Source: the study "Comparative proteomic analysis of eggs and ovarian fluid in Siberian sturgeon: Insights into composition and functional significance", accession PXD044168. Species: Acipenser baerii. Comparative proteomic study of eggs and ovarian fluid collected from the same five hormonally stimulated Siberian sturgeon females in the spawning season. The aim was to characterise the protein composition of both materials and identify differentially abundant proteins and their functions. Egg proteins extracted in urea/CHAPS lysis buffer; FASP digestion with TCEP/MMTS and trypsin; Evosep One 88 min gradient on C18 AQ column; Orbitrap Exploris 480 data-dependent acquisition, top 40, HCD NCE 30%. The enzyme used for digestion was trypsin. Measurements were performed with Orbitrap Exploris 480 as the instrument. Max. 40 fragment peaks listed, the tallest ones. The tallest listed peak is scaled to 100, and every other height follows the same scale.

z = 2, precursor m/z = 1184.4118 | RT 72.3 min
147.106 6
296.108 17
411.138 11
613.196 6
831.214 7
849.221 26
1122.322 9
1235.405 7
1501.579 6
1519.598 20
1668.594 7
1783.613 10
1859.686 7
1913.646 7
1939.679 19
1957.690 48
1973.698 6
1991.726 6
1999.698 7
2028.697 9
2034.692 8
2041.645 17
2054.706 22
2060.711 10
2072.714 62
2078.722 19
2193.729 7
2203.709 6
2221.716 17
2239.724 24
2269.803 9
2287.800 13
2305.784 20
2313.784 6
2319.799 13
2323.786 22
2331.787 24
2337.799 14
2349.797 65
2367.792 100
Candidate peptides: none found